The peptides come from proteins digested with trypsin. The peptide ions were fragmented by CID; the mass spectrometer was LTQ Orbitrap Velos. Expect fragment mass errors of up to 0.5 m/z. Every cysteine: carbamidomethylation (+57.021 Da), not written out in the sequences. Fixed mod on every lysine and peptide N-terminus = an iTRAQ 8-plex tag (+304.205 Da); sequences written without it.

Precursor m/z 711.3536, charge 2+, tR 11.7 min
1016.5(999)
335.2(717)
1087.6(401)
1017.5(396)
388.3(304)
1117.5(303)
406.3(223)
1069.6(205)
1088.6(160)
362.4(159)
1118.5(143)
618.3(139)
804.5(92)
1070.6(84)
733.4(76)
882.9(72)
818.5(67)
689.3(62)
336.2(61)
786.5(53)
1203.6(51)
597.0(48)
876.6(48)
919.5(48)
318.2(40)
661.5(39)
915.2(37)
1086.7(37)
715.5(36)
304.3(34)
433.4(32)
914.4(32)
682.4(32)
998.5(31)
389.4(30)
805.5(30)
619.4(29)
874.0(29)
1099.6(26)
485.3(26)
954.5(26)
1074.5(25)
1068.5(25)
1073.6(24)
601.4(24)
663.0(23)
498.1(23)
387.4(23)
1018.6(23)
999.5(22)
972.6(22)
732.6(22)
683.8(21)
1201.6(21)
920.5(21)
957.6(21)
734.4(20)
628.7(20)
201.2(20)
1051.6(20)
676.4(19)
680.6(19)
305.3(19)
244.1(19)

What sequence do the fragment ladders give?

Converting the precursor at m/z 711.3536 (2+) to neutral mass gives 1420.693 Da.

y series | from C-terminus | start H2O + H+ (19.018):
y2 335.2: +316.2 = a gap that fits C(+57.02) + R (order open)
y? 618.3: +283.1 = a gap that fits P + W (order open)
y? 689.3: +71.0 = A
y? 818.5: +129.2 = E
y? 919.5: +101.0 = T
y? 1016.5: +97.0 = P
MH+ minus the last y ion: 405.2 = T with the terminal +304.21

In the b series, reading runs from the N-terminus and begins at a proton (1.007):
b1 406.3: +405.3 = T with the terminal +304.21
b? 733.4: +327.1 = a gap of unknown composition
b? 804.5: +71.1 = A
b? 972.6: +168.1 = a gap that fits A + P (order open)
b? 1087.6: +115.0 = D
Last b ion to whole peptide (MH+, less water): 316.1 = a gap that fits C(+57.02) + R (order open)

Together the steps give TPTEA[gap 168.1]D[gap 316.2], with each open stretch written as its mass.

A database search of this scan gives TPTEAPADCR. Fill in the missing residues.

Gap 168.1 -> PA (168.090)
Gap 316.2 -> C(cam)R (316.132)
Total: 1420.692 Da calculated, 1420.693 Da from the precursor.

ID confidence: very high, 99%
Assigned peaks: y2-NH3 318.2, y2 335.2, b1 406.3, y5-NH3 601.4, y5 618.3, y5+i 619.4, y6 689.3, b4-H2O 715.5, b4 733.4, b4+i 734.4, b5-H2O 786.5, b5 804.5, b5+i 805.5, y7 818.5, y8 919.5, y8+i 920.5, b7-H2O 954.5, b7 972.6, y9-H2O 998.5, y9 1016.5, y9+i 1017.5, b8-H2O 1069.6, b8-H2O+i 1070.6, b8 1087.6, b8+i 1088.6